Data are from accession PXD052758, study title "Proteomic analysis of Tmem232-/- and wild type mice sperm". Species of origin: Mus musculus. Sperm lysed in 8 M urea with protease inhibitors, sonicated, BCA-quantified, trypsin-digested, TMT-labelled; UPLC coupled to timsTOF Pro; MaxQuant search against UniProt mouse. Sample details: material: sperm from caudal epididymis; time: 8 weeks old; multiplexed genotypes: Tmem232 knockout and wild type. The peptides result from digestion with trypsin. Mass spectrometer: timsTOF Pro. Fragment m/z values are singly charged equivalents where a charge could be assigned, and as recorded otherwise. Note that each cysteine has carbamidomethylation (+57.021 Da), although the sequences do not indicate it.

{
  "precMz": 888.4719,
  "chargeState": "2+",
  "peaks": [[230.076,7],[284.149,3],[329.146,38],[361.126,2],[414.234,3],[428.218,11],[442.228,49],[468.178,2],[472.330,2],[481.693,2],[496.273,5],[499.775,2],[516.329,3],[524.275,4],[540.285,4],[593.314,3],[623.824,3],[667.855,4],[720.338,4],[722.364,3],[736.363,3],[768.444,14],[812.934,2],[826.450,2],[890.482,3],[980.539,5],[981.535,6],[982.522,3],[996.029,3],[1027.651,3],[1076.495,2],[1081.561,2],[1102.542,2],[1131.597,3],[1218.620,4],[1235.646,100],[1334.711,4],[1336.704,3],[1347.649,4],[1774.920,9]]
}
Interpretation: DNVIVPGTPDFLAYVR
Conf.: 0.90
Chemical formula: C82H126N20O24 | Monoisotopic mass: 1774.9254 Da | Mass error: +2.2 ppm | Matched intensity: 72% | Bonds covered: 7 of 15 | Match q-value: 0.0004 | Protein: Catechol O-methyltransferase (Comt, O88587) | Taxon: Mus musculus | Measured neutral mass: 1774.929 Da
Fragment assignments: b(2) 230.076; b(3) 329.146; a(4) 414.234; b(4) 442.228; b(5)-NH3 524.275; y(12)^2 667.855; y(6) 768.444; y(8) 980.539; y(8) iso1 981.535; y(9) 1081.561; y(11)-NH3 1218.620; y(11) 1235.646; y(12) 1334.711